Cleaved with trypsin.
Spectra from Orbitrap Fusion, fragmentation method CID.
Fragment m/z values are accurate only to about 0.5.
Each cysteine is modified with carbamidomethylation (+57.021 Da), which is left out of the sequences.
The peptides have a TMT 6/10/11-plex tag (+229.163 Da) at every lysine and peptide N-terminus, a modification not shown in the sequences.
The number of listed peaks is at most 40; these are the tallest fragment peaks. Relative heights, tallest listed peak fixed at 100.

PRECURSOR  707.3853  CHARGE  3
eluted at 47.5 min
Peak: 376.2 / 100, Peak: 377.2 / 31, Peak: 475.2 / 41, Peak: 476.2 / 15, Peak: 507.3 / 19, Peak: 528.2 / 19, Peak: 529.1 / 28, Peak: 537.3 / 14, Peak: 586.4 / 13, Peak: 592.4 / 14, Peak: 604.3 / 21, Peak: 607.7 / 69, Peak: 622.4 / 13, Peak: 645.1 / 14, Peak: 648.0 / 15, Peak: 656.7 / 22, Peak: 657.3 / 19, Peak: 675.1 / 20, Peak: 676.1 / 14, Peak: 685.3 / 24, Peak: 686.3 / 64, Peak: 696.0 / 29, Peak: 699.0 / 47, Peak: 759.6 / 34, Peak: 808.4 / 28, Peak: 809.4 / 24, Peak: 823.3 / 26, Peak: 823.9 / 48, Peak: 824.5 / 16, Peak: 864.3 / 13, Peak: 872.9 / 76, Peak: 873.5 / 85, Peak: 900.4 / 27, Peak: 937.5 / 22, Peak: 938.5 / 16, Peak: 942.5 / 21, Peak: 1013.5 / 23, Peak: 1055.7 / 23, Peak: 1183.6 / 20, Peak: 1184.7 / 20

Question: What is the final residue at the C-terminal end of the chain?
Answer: Lysine (K)

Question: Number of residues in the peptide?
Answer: Residue count: 14.

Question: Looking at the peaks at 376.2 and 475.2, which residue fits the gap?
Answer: The interval measures 99.0 and matches valine (V), residue mass 99.1.

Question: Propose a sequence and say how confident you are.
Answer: DQLLENLQEGM[Oxidation]EVK, probability 0.99

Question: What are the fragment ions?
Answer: 376.2 y1; 475.2 y2; 604.3 y3; 808.4 y5; 937.5 y6; 824.5 y12^2+; 942.5 b6; 1055.7 b7; 528.2 b7^2+; 1183.6 b8; 592.4 b8^2+; 656.7 b9^2+; 685.3 b10^2+; 823.3 b12^2+; 872.9 b13^2+; 648.0 b9-H2O^2+; 586.4 b3 or y3-H2O; 377.2 y1 isotope; 476.2 y2 isotope; 938.5 y6 isotope

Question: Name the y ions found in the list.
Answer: y1, y2, y3, y5, y6 and y12.

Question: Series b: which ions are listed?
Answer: b6, b7, b8, b9, b10, b12 and b13.

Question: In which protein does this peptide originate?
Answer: Small ribosomal subunit protein bS1 (rpsA, P0AG69), residues 183 to 196.